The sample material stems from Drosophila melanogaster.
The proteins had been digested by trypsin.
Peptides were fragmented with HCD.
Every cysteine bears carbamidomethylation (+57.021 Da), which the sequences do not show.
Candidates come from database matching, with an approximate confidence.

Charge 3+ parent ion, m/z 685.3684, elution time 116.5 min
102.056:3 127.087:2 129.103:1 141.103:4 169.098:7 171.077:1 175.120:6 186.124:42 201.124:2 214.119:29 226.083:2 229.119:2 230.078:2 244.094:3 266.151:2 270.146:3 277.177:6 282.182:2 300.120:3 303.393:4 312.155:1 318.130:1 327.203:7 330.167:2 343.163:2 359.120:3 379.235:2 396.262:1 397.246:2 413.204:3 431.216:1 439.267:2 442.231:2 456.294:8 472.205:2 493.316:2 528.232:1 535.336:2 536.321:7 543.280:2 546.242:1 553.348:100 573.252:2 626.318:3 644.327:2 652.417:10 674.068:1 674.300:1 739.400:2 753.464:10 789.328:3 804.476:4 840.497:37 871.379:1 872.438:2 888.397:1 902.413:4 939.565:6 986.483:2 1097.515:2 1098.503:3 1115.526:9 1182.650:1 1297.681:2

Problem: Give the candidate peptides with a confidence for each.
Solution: NVIDTTLDNEVSTVPPAIR (confident)

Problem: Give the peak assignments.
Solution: {"553.35": "y(5)", "186.12": "a(2)", "840.50": "y(8)", "214.12": "b(2)", "753.46": "y(7)", "652.42": "y(6)", "1115.53": "b(10)", "456.29": "y(4)", "327.20": "b(3)", "536.32": "y(5)-NH3", "169.10": "PA internal", "277.18": "y(5)++", "939.57": "y(9)", "175.12": "y(1)", "141.10": "PA-CO internal", "626.32": "b(6)-H2O", "102.06": "immonium E", "359.12": "DNE internal", "244.09": "NE internal", "300.12": "DTT-H2O internal", "1098.50": "b(10)-NH3", "543.28": "b(5)", "230.08": "DN internal", "644.33": "b(6)", "872.44": "b(8)", "739.40": "b(7)-H2O", "343.16": "LDN internal", "439.27": "y(4)-NH3", "330.17": "IDT internal", "1097.52": "b(10)-H2O", "442.23": "b(4)", "379.24": "PPAI internal", "229.12": "ID internal", "282.18": "PAI internal", "226.08": "NE-H2O internal", "1297.68": "y(12)", "986.48": "b(9)", "472.21": "LDNE internal", "201.12": "TV internal", "266.15": "PPA internal", "312.16": "IDT-H2O internal", "318.13": "DTT internal", "1182.65": "y(11)", "431.22": "IDTT internal"}

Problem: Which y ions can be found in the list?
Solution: y1, y4, y5, y6, y7, y8, y9, y11 and y12.